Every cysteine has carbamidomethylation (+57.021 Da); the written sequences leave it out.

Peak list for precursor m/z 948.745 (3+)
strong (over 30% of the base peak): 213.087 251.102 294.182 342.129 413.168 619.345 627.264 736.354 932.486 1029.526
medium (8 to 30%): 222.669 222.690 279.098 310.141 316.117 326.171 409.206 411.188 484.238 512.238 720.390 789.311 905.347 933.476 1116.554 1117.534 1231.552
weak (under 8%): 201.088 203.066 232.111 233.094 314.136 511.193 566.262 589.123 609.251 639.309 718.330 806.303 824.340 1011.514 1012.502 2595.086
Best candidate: ATSSSMCVPDEAVDYDSPPDTPLDFK
Conf.: 90%
Intensity explained: 79%
Cleavages seen: 8 of 25
Protein's organism: Sordaria macrospora
What each peak is: 201.088 (internal-EA), 203.066 (internal-DS), 213.087 (internal-PD), 251.102 (internal-DY-CO), 279.098 (internal-DY), 294.182 (y2), 310.141 (internal-PPD), 314.136 (internal-PDT), 326.171 (internal-PLD), 342.129 (internal-PDE), 409.206 (y3), 411.188 (internal-PPDT), 413.168 (internal-PDEA), 512.238 (internal-PDEAV), 619.345 (y5), 627.264 (internal-PDEAVD), 720.390 (y6), 806.303 (b8-H2O), 824.340 (b8), 932.486 (y8), 1011.514 (y9-H2O), 1012.502 (y9-NH3), 1029.526 (y9), 1116.554 (y10)

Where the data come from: In terms of species, the sample is from Sordaria macrospora. Proximity labeling (BioID) with a smaller miniTurboID biotin ligase was tested in the filamentous fungus Sordaria macrospora, using the STRIPAK interactor SCI1 as bait. Strains expressing SCI1-TurboID, SCI1-miniTurboID (complementing a sci1 deletion) or free TurboID (control) were grown in three biological replicates, and biotinylated proteins were enriched and identified by label-free LC-MS. Experimental condition: material: mycelium, biotin affinity-enriched proteins; medium: Biomalt maize medium. Protein cleavage by trypsin. Acquired on Q Exactive HF. Processing: isotope clusters collapsed and converted to charge 1; other peaks left as measured.